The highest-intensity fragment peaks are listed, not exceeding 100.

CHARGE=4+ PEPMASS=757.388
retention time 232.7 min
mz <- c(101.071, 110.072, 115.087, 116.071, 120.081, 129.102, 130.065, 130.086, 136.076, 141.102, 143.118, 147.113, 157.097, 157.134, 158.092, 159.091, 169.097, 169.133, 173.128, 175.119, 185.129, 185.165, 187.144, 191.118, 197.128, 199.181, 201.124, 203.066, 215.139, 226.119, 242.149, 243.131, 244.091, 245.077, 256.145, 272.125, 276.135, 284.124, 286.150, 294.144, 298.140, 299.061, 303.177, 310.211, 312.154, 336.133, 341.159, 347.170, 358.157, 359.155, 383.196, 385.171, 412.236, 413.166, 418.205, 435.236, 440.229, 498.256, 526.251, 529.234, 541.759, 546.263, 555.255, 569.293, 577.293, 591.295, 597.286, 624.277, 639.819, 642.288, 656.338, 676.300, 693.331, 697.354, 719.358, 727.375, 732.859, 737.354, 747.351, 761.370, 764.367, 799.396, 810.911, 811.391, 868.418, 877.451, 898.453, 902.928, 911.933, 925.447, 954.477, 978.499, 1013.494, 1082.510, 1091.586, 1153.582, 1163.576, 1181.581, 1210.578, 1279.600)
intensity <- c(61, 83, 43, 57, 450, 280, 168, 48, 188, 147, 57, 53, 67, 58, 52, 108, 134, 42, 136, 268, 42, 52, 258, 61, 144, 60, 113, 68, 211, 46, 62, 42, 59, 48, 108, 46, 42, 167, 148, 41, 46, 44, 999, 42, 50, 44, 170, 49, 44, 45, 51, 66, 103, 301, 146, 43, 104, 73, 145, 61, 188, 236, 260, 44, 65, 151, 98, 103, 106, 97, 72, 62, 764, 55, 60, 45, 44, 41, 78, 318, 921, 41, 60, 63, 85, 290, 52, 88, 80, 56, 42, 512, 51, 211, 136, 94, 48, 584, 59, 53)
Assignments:
175.119,y1
303.177,y2
418.205,y3
546.263,y4
693.331,y5
347.170,y5 2+
764.367,y6
877.451,y7
978.499,y8
1091.586,y9
169.097,b2
284.124,b3
413.166,b4
526.251,b5
597.286,b6
1082.510,b10
541.759,b10 2+
1181.581,b11
591.295,b11 2+
639.819,b12 2+
732.859,b13 2+
761.370,b14 2+
810.911,b15 2+
868.418,b16 2+
911.933,b17 2+
158.092,y1-NH3
286.150,y2-NH3
529.234,y4-NH3
676.300,y5-NH3
1163.576,b11-H2O
902.928,b17-H2O 2+
141.102,a2
385.171,a4
498.256,a5
569.293,a6
1153.582,a11
129.102,internal GV-CO
157.097,internal GV
157.134,internal IA-CO
169.133,internal VP-CO
173.128,internal SL-CO
185.129,internal IA
187.144,internal IT-CO
197.128,internal VP
201.124,internal SL
203.066,internal DS
215.139,internal IT
244.091,internal QD
245.077,internal DE
272.125,internal GVD
276.135,internal FQ
312.154,internal DVP
341.159,internal PWG
359.155,internal GVDS
440.229,internal VPWG
555.255,internal PWGVD
642.288,internal PWGVDS
101.071,immonium Q
120.081,immonium F
159.091,immonium W
Likeliest peptide: PADEIAVDRDVPWGVDSLITLAFQDQR
Confidence: confident, 99%
Protein match: Fascin (FSCN1, Q16658)
Species: Homo sapiens
Neutral mass: 3025.523 Da
Residues the ladder does not order: P1-A2, V7-D10

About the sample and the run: Organism: Homo sapiens. Sample conditions: material: primary fibroblasts; treatment: untreated control; extract: cytoplasmic fraction; method: LC-MS/MS data-dependent, Q Exactive, label-free. Enzyme used for proteolysis: trypsin. Fragmentation = HCD.